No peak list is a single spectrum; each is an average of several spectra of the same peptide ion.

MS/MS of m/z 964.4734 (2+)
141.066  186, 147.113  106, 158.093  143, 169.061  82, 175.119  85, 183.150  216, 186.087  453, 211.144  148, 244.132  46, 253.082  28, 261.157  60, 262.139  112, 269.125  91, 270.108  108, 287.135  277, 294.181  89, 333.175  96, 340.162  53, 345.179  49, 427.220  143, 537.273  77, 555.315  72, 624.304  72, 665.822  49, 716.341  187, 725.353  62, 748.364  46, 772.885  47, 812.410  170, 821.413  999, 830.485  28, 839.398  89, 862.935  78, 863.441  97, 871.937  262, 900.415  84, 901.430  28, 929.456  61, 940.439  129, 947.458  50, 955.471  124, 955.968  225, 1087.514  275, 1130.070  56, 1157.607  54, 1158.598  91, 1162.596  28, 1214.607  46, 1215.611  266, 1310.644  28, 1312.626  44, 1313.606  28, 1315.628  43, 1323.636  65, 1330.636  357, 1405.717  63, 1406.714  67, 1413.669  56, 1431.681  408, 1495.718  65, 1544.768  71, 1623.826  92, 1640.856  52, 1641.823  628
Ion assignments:
147.113  y1
158.093  a2
169.061  b2-NH3
183.150  internal-PI-CO
186.087  b2
211.144  internal-PI
244.132  y2-H2O
262.139  y2
269.125  b3-H2O
270.108  b3-NH3
287.135  b3
333.175  y3
345.179  internal-TN(+0.98)K
427.220  internal-PITN(+0.98)
537.273  y5
555.315  internal-PITN(+0.98)K
624.304  y6
665.822  y12++
716.341  y13++
725.353  y7
772.885  y14++
812.410  y15-H2O++
821.413  y15++
839.398  y8
862.935  y16-H2O++
863.441  y16-H2O++ isotope
871.937  y16++
940.439  y9
955.471  parent-H2O++
955.968  parent-NH3++
1087.514  y10
1215.611  y11
1312.626  y12-H2O
1313.606  y12-NH3
1330.636  y12
1413.669  y13-H2O
1431.681  y13
1544.768  y14
1623.826  y15-H2O
1641.823  y15
Shortlist:
1. NATPITN(+0.98)KFTNTSGFAN(+0.98)K - 99%
Formula: C84H130N22O30
Matched intensity: 83%
Cleavages seen: 15 of 17
Order not shown by the fragments: N1-A2, G14-F15

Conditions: The origin of the sample is Escherichia coli. Note that fragmentation was by HCD.